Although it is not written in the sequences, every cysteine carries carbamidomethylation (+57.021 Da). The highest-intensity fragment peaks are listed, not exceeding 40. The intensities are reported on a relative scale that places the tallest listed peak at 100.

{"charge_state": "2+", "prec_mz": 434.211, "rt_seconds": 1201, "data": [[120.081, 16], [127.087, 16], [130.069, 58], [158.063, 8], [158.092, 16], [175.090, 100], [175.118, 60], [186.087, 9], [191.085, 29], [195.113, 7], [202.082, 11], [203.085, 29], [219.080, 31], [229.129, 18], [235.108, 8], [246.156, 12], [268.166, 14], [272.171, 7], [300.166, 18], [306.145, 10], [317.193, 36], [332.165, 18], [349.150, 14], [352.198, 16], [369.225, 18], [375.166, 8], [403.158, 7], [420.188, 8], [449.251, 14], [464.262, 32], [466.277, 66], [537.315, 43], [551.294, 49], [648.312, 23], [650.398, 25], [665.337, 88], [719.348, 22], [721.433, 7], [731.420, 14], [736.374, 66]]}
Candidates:
* MANSFAAR (high)
Elemental formula: C36H58N12O11S
Calculated mass: 866.4069 Da
Share of listed intensity explained: 61%
Precursor neutral mass: 866.407 Da
Labelled peaks:
- imm(F), 120.081
- y1-NH3, 158.092
- a2, 175.090
- y1, 175.118
- internal AN, 186.087
- internal NS, 202.082
- b2, 203.085
- y2-NH3, 229.129
- internal SF, 235.108
- y2, 246.156
- y3-NH3, 300.166
- internal SFA, 306.145
- y3, 317.193
- internal NSF, 349.150
- internal ANSF, 420.188
- y4, 464.262
- y5, 551.294
- y6-NH3, 648.312
- y6, 665.337
- y7-NH3, 719.348
- y7, 736.374

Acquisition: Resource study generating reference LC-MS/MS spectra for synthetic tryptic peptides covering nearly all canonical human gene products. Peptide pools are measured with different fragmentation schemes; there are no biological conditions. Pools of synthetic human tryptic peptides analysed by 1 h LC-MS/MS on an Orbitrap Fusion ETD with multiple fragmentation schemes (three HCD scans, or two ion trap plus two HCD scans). Fragmentation = HCD. The sample consists of synthetic peptides.